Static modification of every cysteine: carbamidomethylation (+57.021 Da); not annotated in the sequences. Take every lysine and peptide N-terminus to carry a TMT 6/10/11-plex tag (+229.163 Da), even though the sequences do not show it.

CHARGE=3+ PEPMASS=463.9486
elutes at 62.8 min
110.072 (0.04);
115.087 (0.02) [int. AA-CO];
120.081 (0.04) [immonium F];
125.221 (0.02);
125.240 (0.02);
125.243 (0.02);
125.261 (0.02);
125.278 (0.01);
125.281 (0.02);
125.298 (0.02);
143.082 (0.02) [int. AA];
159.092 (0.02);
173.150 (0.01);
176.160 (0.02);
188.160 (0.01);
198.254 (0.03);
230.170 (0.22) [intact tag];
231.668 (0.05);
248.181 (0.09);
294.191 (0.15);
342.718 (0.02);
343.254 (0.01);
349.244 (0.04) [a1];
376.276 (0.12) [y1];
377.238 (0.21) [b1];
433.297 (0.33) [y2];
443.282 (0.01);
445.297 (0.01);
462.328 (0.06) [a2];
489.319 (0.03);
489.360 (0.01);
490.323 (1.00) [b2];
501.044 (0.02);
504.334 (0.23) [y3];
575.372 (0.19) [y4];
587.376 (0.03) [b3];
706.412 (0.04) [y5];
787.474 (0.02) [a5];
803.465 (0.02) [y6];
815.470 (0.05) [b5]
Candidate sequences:
1. FIPPMAAGK, 99%
Chemical formula: C60[13C]8H110N12[15N]2O14S | Mass error: -1.2 ppm | Explained intensity: 80% | Neutral mass: 1388.824 Da | Order not shown by the fragments: none

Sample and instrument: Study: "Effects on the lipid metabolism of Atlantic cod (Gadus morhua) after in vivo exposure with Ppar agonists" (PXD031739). Source species: Gadus morhua. Sample details: material: liver. Cleavage enzyme: trypsin. The measurements used Q Exactive as the mass spectrometer and HCD for fragmentation.